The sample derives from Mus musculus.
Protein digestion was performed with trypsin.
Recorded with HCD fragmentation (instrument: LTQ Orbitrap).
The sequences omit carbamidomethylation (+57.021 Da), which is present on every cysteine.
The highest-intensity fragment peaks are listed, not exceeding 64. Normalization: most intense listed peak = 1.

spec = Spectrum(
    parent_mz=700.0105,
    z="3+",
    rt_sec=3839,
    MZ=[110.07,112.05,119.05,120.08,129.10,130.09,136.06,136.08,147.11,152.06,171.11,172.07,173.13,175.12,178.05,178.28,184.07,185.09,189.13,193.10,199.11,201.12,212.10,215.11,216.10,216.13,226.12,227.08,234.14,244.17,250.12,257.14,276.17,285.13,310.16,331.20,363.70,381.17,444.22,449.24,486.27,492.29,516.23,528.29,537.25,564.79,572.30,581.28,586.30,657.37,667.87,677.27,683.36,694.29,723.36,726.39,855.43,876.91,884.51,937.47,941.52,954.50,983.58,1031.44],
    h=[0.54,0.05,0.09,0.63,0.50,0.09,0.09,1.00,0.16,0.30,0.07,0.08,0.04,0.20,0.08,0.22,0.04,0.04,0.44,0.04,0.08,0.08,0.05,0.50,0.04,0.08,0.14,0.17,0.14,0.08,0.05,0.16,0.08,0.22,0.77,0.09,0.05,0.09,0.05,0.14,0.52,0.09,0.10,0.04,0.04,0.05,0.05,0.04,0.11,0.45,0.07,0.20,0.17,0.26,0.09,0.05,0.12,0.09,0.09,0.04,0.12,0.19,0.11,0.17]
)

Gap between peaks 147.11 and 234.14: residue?
A residue mass of 87.03, that of serine (S), matches the observed gap of 87.03.

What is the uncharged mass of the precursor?
Taking the proton mass 1.00728 off the m/z and then multiplying by 3 gives 2097.010 Da.

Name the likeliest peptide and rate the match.
HFNYDK[Biotin]IVEHQNLSK - good

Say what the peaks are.
110.07 -> immonium H; 120.08 -> immonium F; 129.10 -> y1-H2O; 130.09 -> y1-NH3; 136.08 -> immonium Y; 147.11 -> y1; 216.13 -> y2-H2O; 234.14 -> y2; 257.14 -> a2; 285.13 -> b2; 363.70 -> y6^2; 381.17 -> b3-H2O; 516.23 -> b6^2; 572.30 -> y5-NH3; 677.27 -> b5; 726.39 -> y6; 855.43 -> y7; 937.47 -> y8-NH3; 954.50 -> y8; 1031.44 -> b6

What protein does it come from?
ESF1 homolog (Esf1, Q3V1V3), residues 716 to 730.

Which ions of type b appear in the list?
b2, b5 and b6.